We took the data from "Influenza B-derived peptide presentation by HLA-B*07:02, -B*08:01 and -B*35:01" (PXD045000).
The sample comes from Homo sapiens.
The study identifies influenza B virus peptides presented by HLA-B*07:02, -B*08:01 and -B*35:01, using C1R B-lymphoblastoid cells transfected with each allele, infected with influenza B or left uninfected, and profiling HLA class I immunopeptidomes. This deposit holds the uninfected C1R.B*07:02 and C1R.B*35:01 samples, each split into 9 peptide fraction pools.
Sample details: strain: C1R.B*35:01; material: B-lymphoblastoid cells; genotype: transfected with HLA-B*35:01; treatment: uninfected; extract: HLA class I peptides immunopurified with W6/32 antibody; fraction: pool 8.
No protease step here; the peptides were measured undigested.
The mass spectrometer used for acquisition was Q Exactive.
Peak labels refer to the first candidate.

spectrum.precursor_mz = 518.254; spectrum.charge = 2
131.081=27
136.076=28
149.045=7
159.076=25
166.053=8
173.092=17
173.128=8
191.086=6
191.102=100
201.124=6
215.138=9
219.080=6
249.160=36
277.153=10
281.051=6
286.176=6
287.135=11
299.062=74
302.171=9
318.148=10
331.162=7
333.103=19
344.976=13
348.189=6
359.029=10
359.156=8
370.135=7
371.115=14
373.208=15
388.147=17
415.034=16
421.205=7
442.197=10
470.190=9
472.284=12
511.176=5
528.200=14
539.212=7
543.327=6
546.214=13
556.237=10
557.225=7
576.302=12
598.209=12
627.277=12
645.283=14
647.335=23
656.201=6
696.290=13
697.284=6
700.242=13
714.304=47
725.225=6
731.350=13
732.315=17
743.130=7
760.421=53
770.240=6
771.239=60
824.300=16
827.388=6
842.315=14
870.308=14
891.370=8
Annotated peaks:
ion	m/z
a(2)+	131.08
b(2)+	159.08
y(2)-H2O+	173.09
y(2)+	191.10
y(3)-H2O+	286.18
b(3)+	287.14
internal SLT	302.17
internal GSDV	359.16
y(4)-H2O+	373.21
internal QGSD	388.15
b(6)-H2O+	528.20
b(6)+	546.21
b(7)-H2O+	627.28
b(7)+	645.28
b(8)-H2O+	714.30
y(8)-H2O+	731.35
b(8)+	732.32
b(9)-H2O+	827.39
Match: SAQGSDVSLTA - high
Modified residues: none
Elemental formula: C41H70N12O19
Monoisotopic mass: 1034.4880 Da
Order not fixed by the main ion series: S1-A2, G4-D6, T10-A11